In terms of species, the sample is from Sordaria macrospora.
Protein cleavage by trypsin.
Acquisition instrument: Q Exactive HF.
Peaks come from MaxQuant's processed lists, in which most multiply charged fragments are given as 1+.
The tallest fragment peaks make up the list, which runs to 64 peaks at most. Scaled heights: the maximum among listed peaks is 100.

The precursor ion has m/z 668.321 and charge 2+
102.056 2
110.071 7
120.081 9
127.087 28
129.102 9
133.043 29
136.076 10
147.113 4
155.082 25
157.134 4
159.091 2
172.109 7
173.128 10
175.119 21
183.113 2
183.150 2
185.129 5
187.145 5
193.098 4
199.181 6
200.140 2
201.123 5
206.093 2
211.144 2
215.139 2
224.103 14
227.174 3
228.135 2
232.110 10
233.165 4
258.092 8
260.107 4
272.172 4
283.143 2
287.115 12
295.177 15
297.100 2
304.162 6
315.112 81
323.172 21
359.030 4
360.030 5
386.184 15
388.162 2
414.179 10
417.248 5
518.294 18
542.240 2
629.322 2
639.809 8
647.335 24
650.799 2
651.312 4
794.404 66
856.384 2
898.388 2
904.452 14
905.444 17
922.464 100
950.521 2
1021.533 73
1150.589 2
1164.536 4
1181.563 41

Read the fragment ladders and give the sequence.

A neutral mass of 1334.627 Da follows from the precursor at m/z 668.321 with charge 2+.

The y series goes from the C-terminus, and its starting value is water plus a proton (19.018):
y1 175.119: +156.101 = R
y2 304.162: +129.043 = E
y3 417.248: +113.086 = L/I
y4 518.294: +101.046 = T
y5 647.335: +129.041 = E
y6 794.404: +147.069 = F
y7 922.464: +128.060 = Q
y8 1021.533: +99.069 = V
y9 1181.563: +160.030 = C(+57.02)
From the last y ion up to MH+: 154.07 = possibly G + P

b ladder (N-terminus first), start = proton (1.007):
b2 155.082: +154.075 = possibly G + P
b3 315.112: +160.030 = C(+57.02)
b4 414.179: +99.067 = V
b5 542.240: +128.061 = Q

That gives [154.075]C[Carbamidomethyl]VQFETLER; these steps do not settle the rest. Any L could be I.

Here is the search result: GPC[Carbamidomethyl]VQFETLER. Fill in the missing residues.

GP accounts for the 154.075 gap (calc. 154.074).
Its calculated mass is 1334.629 Da, and the precursor gives 1334.627.

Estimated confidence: firm
Fragment matches: y1 = 175.12, y2 = 304.16, y3 = 417.25, y4 = 518.29, y5 = 647.34, y6 = 794.40, y7 = 922.46, y8 = 1021.53, y9 = 1181.56, y10(2+) = 639.81, b2 = 155.08, b3 = 315.11, b4 = 414.18, b5 = 542.24, y5-18 = 629.32, y7-18 = 904.45, y7-17 = 905.44, y9-17 = 1164.54, b3-18 = 297.10, a2 = 127.09, a3 = 287.12, a4 = 386.18, int(TL-28) = 187.15, int(VQ-28) = 200.14, int(TL) = 215.14, int(VQ) = 228.14, int(C[Carbamidomethyl]V-28) = 232.11, int(PC[Carbamidomethyl]) = 258.09, int(C[Carbamidomethyl]V) = 260.11, int(C[Carbamidomethyl]VQ) = 388.16, imm E = 102.06, imm F = 120.08, imm C(cam) = 133.04